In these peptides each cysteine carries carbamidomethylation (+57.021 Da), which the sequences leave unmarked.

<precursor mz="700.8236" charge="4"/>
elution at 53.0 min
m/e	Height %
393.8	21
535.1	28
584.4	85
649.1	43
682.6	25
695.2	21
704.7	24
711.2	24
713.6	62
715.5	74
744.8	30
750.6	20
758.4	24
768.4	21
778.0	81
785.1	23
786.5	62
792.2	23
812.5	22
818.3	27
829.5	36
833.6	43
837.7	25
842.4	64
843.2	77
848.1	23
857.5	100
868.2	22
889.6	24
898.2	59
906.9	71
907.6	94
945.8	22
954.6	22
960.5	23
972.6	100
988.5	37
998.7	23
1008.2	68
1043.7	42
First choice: RLDGAAMAAMEEEEEVAQDRAQHSR
Confidence in the match: 90%
Modified residues: none
Formula: C111H182N38O43S2
Precursor error: -0.4 ppm
Intensity explained: 57%
Bonds covered: 9 of 24
From protein: FERM, ARHGEF and pleckstrin domain-containing protein 1 (FARP1, A0ABM5FZD6)
Species: Pogona vitticeps
Neutral mass: 2799.265 Da
Order not shown by the fragments: R1-A6, E14-V16, A17-R25
Explained peaks:
- y9++, 535.1
- y12++, 713.6
- y13++, 778.0
- y14++, 842.4
- y15++, 906.9
- y16++, 972.6
- y17++, 1008.2
- y18++, 1043.7
- b6+, 584.4
- b7+, 715.5
- b8+, 786.5
- b8++, 393.8
- b9+, 857.5
- b10+, 988.5
- b8-H2O+, 768.4
- a10+, 960.5
- y11++ or y16+++, 649.1

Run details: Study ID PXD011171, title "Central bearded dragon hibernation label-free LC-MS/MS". The sample under study is from Pogona vitticeps. Proteolytic enzyme: trypsin. The mass spectrometer used for acquisition was Orbitrap Fusion Lumos. Low-resolution MS/MS; allow 0.5 m/z on fragment masses.